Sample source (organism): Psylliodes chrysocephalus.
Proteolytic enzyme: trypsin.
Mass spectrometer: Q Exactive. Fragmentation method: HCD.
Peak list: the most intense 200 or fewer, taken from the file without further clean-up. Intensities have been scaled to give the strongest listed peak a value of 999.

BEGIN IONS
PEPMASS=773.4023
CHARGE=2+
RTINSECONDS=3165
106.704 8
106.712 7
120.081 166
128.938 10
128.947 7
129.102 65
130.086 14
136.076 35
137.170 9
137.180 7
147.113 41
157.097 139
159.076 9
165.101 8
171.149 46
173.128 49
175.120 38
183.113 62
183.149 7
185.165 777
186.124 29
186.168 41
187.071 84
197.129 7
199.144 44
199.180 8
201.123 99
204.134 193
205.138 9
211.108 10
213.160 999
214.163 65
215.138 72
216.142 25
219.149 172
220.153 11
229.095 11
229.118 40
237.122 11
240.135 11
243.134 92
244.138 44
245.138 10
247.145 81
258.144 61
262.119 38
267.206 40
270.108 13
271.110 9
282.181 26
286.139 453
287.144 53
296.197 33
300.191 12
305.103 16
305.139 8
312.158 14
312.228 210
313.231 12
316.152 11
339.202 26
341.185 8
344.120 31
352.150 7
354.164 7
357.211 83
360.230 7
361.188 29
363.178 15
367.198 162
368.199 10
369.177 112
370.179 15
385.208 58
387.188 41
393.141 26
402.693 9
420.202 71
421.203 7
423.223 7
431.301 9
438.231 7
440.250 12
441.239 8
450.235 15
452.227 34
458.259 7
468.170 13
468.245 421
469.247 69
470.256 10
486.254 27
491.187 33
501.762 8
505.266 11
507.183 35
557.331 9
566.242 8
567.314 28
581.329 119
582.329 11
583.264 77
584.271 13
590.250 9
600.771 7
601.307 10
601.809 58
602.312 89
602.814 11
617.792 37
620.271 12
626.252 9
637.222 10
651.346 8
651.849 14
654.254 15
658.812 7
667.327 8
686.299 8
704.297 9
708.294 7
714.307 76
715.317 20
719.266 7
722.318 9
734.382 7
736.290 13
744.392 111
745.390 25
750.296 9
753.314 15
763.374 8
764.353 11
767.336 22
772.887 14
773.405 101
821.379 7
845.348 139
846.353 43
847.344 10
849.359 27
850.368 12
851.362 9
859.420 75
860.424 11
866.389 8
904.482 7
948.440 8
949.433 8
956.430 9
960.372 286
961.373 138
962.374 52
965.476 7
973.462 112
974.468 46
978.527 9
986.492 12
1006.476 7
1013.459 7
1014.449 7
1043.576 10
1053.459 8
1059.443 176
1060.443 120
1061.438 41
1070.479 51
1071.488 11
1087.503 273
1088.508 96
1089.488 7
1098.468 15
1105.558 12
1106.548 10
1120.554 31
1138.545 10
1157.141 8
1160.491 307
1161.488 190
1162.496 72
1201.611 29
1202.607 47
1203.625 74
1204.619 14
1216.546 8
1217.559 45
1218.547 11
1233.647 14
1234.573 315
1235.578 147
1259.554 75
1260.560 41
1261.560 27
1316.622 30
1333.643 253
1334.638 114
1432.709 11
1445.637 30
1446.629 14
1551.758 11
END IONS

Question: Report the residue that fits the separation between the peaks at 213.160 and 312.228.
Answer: Delta = 99.068; match: valine (V) (residue mass 99.068).

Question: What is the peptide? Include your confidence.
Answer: IVVFNNDYITYGK
Estimated probability: 99%
Next best: none found

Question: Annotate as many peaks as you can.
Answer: [(147.11, "y1"), (204.13, "y2"), (367.20, "y3"), (468.25, "y4"), (581.33, "y5"), (744.39, "y6"), (859.42, "y7"), (973.46, "y8"), (1087.50, "y9"), (1234.57, "y10"), (617.79, "y10++"), (1333.64, "y11"), (667.33, "y11++"), (1432.71, "y12"), (213.16, "b2"), (312.23, "b3"), (965.48, "b8"), (129.10, "y1-H2O"), (130.09, "y1-NH3"), (186.12, "y2-H2O"), (450.24, "y4-H2O"), (956.43, "y8-NH3"), (1070.48, "y9-NH3"), (1316.62, "y11-NH3"), (658.81, "y11-NH3++"), (948.44, "b8-NH3"), (185.17, "a2"), (773.41, "parent++"), (171.15, "int. VV-CO"), (197.13, "int. IT-H2O"), (199.14, "int. VV"), (215.14, "int. IT"), (219.15, "int. VF-CO"), (229.10, "int. NN"), (247.15, "int. VF"), (262.12, "int. FN"), (344.12, "int. NND"), (361.19, "int. VFN"), (393.14, "int. NDY"), (491.19, "int. FNND"), (507.18, "int. NNDY"), (120.08, "immonium F"), (136.08, "immonium Y"), (186.17, "a2 isotope"), (205.14, "y2 isotope"), (214.16, "b2 isotope"), (216.14, "int. IT isotope"), (220.15, "int. VF-CO isotope"), (313.23, "b3 isotope"), (368.20, "y3 isotope"), (469.25, "y4 isotope"), (582.33, "y5 isotope"), (745.39, "y6 isotope"), (860.42, "y7 isotope"), (974.47, "y8 isotope"), (1071.49, "y9-NH3 isotope"), (1088.51, "y9 isotope"), (1235.58, "y10 isotope"), (1334.64, "y11 isotope")]

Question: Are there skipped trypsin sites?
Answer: Zero.

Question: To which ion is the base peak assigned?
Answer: The peak at m/z 213.160 is assigned to b2, which represents the first 2 residues (IV), charge 1+.

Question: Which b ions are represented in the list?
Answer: b2, b3 and b8.

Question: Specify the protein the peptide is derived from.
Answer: Carboxypeptidase Q (PSYICH_LOCUS3132, A0A9P0CGI2), residues 63 to 75.